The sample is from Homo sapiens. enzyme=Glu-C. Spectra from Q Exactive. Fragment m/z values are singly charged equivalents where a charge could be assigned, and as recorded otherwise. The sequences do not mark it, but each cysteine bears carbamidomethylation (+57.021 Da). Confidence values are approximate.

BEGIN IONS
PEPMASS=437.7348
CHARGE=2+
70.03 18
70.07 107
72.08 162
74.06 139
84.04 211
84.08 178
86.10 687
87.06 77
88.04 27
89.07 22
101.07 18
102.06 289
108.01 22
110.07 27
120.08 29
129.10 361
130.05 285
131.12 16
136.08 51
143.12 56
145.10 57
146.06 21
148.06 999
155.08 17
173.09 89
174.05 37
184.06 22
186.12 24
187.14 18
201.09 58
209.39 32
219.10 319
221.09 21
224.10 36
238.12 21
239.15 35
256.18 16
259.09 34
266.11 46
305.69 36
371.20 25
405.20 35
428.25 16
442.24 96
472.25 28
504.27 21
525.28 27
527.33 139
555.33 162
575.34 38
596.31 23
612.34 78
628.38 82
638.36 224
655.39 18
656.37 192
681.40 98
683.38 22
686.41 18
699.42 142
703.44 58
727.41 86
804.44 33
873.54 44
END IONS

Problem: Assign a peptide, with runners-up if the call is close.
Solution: VRDALTAE (prob. 0.99)

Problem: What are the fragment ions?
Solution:
72.08 immonium V
74.06 immonium T
84.04 immonium E-H2O
86.10 immonium L/I
88.04 immonium D
102.06 immonium E
130.05 y_1-H2O
145.10 int. TA-CO
148.06 y_1
155.08 int. TA-H2O
173.09 int. TA
201.09 y_2-H2O
219.10 y_2
239.15 b_2-NH3
256.18 b_2
371.20 b_3
442.24 b_4
504.27 y_5
527.33 a_5
555.33 b_5
628.38 a_6
638.36 b_6-H2O
656.37 b_6
699.42 a_7
727.41 b_7

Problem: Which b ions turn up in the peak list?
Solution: b2, b3, b4, b5, b6 and b7.

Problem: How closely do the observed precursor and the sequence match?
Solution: The m/z calculates to 437.7351, so the error is -0.6 ppm.